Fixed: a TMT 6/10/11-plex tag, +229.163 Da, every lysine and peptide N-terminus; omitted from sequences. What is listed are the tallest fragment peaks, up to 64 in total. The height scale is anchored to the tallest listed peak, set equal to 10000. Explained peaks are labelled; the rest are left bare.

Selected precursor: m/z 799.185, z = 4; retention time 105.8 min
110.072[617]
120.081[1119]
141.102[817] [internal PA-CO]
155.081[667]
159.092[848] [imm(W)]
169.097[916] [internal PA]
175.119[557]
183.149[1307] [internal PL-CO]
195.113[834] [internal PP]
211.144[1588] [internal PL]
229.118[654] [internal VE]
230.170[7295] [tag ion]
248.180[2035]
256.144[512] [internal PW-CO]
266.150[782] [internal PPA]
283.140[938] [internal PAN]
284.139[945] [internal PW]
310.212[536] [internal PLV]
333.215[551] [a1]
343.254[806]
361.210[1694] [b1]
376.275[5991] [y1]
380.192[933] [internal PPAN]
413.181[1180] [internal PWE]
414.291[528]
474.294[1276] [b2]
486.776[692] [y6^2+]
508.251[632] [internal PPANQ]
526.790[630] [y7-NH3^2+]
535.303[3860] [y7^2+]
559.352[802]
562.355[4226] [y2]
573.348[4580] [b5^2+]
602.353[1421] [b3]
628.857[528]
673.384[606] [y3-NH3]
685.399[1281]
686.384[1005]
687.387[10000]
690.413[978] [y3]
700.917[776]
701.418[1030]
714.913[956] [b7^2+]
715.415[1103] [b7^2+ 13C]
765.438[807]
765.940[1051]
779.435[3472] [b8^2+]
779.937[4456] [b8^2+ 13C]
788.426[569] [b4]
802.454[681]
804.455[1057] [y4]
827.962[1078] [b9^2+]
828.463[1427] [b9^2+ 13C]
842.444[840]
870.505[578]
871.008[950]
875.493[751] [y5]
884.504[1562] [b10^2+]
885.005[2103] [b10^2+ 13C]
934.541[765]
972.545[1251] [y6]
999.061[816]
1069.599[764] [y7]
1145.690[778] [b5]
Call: MIQWKPWEPLVEEPPANQWK
Certainty: 0.99
Formula: C143[13C]12H232N31[15N]3O36S | Theoretical neutral mass: 3192.7403 Da | Matched intensity: 71% | Protein: NADH dehydrogenase [ubiquinone] 1 alpha subcomplex subunit 5 (K9KEN6) | Position in protein: 94-113

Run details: Sample species: Equus caballus. The sample: strain: Thoroughbred; material: gluteus medius muscle; mixed groups: 5 RER-susceptible and 5 control horses in one TMT11 multiplex. Proteins were proteolysed with trypsin. Instrument = Q Exactive HF.